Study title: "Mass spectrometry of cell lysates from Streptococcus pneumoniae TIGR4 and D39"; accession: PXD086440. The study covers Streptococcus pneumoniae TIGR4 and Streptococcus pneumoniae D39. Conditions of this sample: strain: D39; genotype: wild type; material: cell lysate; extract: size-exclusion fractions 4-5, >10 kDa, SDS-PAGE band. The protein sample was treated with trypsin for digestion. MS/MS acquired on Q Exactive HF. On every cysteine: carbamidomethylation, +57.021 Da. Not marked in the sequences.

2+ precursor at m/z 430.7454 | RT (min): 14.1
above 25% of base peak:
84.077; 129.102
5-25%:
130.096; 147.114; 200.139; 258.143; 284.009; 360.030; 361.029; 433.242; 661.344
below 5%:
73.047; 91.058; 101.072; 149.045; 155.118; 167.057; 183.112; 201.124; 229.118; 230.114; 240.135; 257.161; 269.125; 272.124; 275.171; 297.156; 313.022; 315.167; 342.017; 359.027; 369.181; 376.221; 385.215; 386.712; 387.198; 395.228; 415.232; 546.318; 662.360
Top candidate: AKDLGTQK - 99%
Calculated monoisotopic mass: 859.4763 Da
Precursor mass error: -0.1 ppm
Matched intensity: 62%
Bond coverage: 7 of 7
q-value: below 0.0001
Protein match: Chaperone protein DnaK (dnaK, Q04LY0)
Residues: 458-465
Taxon: Streptococcus pneumoniae
Order not shown by the fragments: none
Peak assignments: 147.114 [y1 +K] | 275.171 [y2 +Q] | 376.221 [y3 +T] | 433.242 [y4 +G] | 546.318 [y5 +L] | 661.344 [y6 +D] | 395.228 [y7²⁺ +K] | 200.139 [b2 +AK] | 315.167 [b3 +D] | 129.102 [y1-H2O] | 257.161 [y2-H2O] | 258.143 [y2-NH3] | 415.232 [y4-H2O] | 386.712 [y7-NH3²⁺] | 183.112 [b2-NH3] | 297.156 [b3-H2O] | 101.072 [Imm-Q]